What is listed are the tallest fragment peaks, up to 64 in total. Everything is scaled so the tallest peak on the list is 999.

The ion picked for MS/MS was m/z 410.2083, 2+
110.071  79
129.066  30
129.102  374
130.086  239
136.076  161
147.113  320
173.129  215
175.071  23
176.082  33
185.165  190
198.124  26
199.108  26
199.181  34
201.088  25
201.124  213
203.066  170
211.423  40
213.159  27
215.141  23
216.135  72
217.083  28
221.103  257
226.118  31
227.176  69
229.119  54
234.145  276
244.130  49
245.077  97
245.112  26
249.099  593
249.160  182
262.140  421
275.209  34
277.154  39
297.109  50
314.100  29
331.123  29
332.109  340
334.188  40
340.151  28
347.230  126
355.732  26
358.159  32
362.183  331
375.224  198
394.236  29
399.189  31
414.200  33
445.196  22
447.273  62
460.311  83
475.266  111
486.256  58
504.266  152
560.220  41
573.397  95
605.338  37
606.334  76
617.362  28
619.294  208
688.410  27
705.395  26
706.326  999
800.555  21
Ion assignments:
m/z 147.113: y1
m/z 262.140: y2
m/z 375.224: y3
m/z 504.266: y4
m/z 619.294: y5
m/z 706.326: y6
m/z 201.124: b2
m/z 445.196: b4
m/z 129.102: y1-H2O
m/z 130.086: y1-NH3
m/z 244.130: y2-H2O
m/z 245.112: y2-NH3
m/z 486.256: y4-H2O
m/z 173.129: a2
m/z 314.100: SDE-H2O internal
m/z 332.109: SDE internal
m/z 340.151: DEL-H2O internal
m/z 358.159: DEL internal
Proposed sequence: ISDELDK - 0.99
Mods: none
Formula: C34H58N8O15
Calculated mass: 818.4022 Da
Precursor error: -0.1 ppm
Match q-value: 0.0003
Protein: Molybdopterin molybdenumtransferase (moeA, O31703)
Stretches of unproven order: none

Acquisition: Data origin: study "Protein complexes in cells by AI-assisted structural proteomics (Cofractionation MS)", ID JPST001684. organism=Bacillus subtilis subsp. subtilis str. 168. The digestion used trypsin. MS instrument: Q Exactive.